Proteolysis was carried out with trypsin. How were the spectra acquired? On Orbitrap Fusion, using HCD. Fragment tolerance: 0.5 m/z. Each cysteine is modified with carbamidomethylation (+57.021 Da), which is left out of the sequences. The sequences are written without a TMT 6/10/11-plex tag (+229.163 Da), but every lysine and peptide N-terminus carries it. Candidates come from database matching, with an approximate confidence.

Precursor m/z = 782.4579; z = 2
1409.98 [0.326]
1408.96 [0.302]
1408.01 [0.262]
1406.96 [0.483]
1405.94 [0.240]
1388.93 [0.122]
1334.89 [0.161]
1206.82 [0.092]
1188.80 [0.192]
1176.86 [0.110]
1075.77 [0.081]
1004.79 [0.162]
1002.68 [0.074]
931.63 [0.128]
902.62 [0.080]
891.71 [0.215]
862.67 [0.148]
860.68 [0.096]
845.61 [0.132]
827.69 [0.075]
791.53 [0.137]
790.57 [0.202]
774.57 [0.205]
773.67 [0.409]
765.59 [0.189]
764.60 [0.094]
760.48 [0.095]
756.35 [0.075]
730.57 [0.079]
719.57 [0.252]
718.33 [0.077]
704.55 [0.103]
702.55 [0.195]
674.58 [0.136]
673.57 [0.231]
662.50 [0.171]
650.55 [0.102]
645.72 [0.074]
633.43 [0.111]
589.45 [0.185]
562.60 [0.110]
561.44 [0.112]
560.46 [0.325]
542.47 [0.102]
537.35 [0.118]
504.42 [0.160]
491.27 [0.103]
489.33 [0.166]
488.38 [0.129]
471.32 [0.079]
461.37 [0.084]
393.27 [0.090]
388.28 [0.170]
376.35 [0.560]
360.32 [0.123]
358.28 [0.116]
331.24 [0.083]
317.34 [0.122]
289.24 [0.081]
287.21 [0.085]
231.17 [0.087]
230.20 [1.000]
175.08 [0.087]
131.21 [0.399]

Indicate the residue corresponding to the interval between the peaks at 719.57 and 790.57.
Measured gap 71.00 versus residue mass 71.04: a match to alanine (A).

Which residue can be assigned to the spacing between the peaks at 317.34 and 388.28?
The two peaks differ by 70.94; this matches alanine (A), residue mass 71.04.

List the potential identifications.
1) SATALTAGGTGAK - 0.99

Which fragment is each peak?
289.24 (a1); 317.34 (b1); 358.28 (y1-H2O); 360.32 (a2); 376.35 (y1); 388.28 (b2); 461.37 (a3); 471.32 (b3-H2O); 489.33 (b3); 504.42 (y3); 542.47 (b4-H2O); 560.46 (b4); 561.44 (b4 M+1); 645.72 (a5); 662.50 (y5); 673.57 (b5); 702.55 (y6-NH3); 719.57 (y6); 773.67 (prec-H2O++); 790.57 (y7); 827.69 (b7-H2O); 845.61 (b7); 891.71 (y8); 902.62 (b8); 931.63 (a9); 1004.79 (y9); 1075.77 (y10); 1176.86 (y11); 1188.80 (b12)